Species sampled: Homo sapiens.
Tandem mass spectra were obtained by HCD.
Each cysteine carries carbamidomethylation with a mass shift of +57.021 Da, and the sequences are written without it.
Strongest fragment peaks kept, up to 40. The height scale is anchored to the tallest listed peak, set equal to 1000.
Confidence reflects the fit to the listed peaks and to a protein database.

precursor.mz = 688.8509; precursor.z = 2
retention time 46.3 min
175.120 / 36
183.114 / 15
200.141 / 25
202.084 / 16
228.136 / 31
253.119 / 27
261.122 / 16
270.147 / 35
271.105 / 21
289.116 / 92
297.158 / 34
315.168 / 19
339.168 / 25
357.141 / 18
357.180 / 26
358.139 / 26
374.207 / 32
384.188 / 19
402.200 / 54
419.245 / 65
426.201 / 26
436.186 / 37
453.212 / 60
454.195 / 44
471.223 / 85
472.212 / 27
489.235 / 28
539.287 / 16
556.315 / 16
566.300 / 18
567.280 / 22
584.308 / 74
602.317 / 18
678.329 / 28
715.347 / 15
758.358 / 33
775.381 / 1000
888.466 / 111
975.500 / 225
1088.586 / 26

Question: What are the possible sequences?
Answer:
1. SSNLSIPGSDIMR | very strong

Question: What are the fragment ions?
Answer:
y_7	775.381
y_9	975.500
y_8	888.466
b_3	289.116
b_5-H2O	471.223
b_6-H2O	584.308
y_3	419.245
b_4	402.200
y_1	175.120
internal SNL-H2O	297.158
y_7-NH3	758.358
a_4	374.207
internal NL	228.136
b_5	489.235
y_6	678.329
b_5-NH3	472.212
y_10	1088.586
internal NL-CO	200.141
b_3-H2O	271.105
internal SNL	315.168
b_4-H2O	384.188
internal PGSD	357.141
b_6	602.317
internal SN	202.084
a_3	261.122

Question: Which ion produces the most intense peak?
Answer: m/z: 775.381 | Ion: y_7 | Description: the last 7 residues (PGSDIMR), charge 1+

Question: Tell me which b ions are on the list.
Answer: b3, b4, b5 and b6.

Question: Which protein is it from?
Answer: Tyrosine-protein phosphatase non-receptor type 14 (PTPN14, Q15678), residues 410 to 422.